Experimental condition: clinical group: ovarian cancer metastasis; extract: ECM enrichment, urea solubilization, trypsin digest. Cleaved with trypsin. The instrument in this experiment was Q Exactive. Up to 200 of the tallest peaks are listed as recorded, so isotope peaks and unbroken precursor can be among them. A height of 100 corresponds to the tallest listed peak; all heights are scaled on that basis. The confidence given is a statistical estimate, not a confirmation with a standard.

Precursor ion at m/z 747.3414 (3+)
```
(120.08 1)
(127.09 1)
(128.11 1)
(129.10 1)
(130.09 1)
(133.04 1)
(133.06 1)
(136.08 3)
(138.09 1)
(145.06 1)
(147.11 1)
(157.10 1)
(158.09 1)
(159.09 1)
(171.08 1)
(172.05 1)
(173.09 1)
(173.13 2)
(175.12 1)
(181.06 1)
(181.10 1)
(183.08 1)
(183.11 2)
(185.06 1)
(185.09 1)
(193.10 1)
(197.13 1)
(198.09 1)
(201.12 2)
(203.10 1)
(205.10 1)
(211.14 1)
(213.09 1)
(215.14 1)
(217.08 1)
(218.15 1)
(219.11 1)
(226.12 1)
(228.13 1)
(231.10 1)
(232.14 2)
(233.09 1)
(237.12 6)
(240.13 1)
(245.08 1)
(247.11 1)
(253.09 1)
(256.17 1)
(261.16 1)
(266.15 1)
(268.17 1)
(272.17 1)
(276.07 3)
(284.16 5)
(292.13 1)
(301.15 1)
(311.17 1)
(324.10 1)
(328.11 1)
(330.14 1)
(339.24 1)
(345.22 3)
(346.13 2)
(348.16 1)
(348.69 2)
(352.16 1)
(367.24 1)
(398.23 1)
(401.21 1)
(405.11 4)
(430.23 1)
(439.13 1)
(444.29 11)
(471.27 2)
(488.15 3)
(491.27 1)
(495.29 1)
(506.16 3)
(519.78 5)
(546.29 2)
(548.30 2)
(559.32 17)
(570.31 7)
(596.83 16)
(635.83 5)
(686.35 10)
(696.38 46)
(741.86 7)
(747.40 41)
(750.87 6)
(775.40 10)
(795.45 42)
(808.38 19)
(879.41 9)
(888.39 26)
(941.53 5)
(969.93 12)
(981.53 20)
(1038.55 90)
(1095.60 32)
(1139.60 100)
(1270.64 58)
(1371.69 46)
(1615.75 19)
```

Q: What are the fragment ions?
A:
175.12: y1
232.14: y2
345.22: y3
444.29: y4
559.32: y5
696.38: y6
348.69: y6++
795.45: y7
398.23: y7++
981.53: y8
491.27: y8++
1038.55: y9
519.78: y9++
1139.60: y10
570.31: y10++
1270.64: y11
635.83: y11++
1371.69: y12
686.35: y12++
750.87: y13++
1615.75: y14
808.38: y14++
888.39: y15++
969.93: y16++
201.12: b2
158.09: y1-NH3
741.86: y13-H2O++
183.11: b2-H2O
284.16: b3-H2O
173.13: a2
185.09: int. TT-H2O
203.10: int. TT
205.10: int. TM-CO
213.09: int. ET-H2O
217.08: int. N(+0.98)E-CO
231.10: int. ET
233.09: int. TM
245.08: int. N(+0.98)E
253.09: int. HD
276.07: int. C(+57.02)N(+0.98)
324.10: int. YC(+57.02)
328.11: int. N(+0.98)ET-H2O
346.13: int. N(+0.98)ET
405.11: int. C(+57.02)N(+0.98)E
439.13: int. YC(+57.02)N(+0.98)
506.16: int. C(+57.02)N(+0.98)ET
133.04: C(cam) immonium
136.08: Y immonium
159.09: W immonium

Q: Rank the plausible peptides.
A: VTTYC(+57.02)N(+0.98)ETMTGWVHDVLGR
Conf.: confident
Next best: none

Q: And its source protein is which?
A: Dipeptidyl peptidase 1 (CTSC, P53634), residues 114 to 132.

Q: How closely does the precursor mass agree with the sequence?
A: Theoretical m/z 747.3419; mass error -0.6 ppm.

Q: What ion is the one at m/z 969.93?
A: m/z 969.93: y16++, the last 16 residues (YCNETMTGWVHDVLGR), charge 2+.

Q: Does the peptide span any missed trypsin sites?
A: No site was missed.